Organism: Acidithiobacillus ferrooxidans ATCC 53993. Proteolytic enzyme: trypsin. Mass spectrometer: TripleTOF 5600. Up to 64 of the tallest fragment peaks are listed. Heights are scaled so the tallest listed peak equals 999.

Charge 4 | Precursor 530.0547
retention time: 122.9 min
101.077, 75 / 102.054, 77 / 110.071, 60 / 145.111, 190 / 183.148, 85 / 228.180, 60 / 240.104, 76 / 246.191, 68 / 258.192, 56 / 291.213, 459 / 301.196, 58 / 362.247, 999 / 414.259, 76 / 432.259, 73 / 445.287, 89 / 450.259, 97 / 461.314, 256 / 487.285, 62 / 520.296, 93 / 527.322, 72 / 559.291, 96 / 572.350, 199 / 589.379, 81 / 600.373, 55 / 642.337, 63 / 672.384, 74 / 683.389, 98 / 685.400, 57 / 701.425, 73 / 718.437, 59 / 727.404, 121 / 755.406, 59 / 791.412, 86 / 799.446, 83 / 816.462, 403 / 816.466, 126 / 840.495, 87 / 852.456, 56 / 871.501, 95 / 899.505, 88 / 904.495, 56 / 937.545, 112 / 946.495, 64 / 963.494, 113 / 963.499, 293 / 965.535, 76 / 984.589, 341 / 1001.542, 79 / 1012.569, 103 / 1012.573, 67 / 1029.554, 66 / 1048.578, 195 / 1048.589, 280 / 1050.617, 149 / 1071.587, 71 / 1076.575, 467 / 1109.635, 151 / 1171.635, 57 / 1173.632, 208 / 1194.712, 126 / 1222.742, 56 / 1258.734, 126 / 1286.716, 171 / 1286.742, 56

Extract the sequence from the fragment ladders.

The precursor's neutral mass is 2116.190 Da, given m/z 530.0547 and charge 4+.

y series, C-terminal residue first, counted from water plus a proton (19.018):
y1 291.213: +272.195 = K(+144.10)
y2 362.247: +71.034 = A
y3 461.314: +99.067 = V
y4 589.379: +128.065 = Q
What is left from the last y ion to MH+: 1527.82 = residues not identified by this step

In the b series, reading runs from the N-terminus and begins at a proton (1.007):
b1 258.192: +257.185 = L/I with the terminal +144.10
b3 432.259: +174.067 = perhaps S + S
b(n) 816.466: +384.207 = residues not identified by this step
b(n) 963.499: +147.033 = M(+15.99)
b(n) 1076.575: +113.076 = L/I
b(n) 1173.632: +97.057 = P
b(n) 1286.716: +113.084 = L/I

b 1286.716 plus y 589.379 differs from the neutral mass plus two protons by 242.11 = tentatively E + L/I, or N + Q, order unknown

Together the steps give (itraq4)-L[174.067 Da][384.207 Da]M(ox)LPL[242.11 Da]QVAK(itraq4), with each open stretch written as its mass. I and L are not distinguished.

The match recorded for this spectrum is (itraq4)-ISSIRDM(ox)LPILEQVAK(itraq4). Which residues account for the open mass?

174.067: SS, 174.064 by calculation
384.207: IRD, 384.212 by calculation
242.11: LE, 242.127 by calculation
Total: 2116.217 Da calculated, 2116.190 Da from the precursor.

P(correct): 99%
Fragment matches: imm E 102.054, b1 258.192, y1 291.213, y2 362.247, b3 432.259, y3 461.314, b4-H2O 527.322, y4-NH3 572.350, y4 589.379, b6-NH3 799.446, b6 816.466, b7-CH4SO 899.505, b7 963.499, a8 1048.589, b8 1076.575, b9-CH4SO 1109.635, b9 1173.632, b10 1286.716